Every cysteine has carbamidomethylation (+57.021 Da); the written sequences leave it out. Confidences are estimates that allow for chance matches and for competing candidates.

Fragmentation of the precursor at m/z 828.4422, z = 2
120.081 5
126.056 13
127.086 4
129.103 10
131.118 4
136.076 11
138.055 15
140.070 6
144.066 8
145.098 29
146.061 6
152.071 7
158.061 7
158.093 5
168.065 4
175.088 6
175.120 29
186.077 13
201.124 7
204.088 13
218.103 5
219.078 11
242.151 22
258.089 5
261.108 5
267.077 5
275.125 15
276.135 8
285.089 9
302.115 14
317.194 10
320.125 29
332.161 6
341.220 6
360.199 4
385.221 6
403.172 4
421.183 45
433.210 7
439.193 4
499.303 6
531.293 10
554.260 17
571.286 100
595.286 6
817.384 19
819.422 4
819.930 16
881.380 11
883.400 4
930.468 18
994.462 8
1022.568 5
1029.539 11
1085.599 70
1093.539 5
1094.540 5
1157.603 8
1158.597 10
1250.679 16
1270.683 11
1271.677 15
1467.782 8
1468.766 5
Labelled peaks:
y1-NH3 158.093
y1 175.120
y3 317.194
b3 385.221
b8-H2O²⁺ 433.210
b5-NH3 554.260
b5 571.286
parent-NH3²⁺ 819.930
y10 1085.599
Match: RVEADPSQTILEAAR - 90%
Modifications: none | Formula: C69H118N22O25 | Precursor error: +3.6 ppm | Share of listed intensity explained: 32% | Bonds covered: 4 of 14 | Order not shown by the fragments: R1-E3, A4-D5, P6-E12

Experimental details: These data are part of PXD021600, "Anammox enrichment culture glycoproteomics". Organisms in this study: Candidatus Kuenenia stuttgartensis and Candidatus Brocadia sapporoensis. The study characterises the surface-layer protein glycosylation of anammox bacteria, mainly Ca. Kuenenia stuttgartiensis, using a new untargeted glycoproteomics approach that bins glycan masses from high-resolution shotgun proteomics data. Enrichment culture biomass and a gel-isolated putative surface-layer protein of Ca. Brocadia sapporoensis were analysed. Conditions of this sample: material: enrichment culture biomass. The digesting enzyme was trypsin. Instrument: Q Exactive; fragmentation: HCD.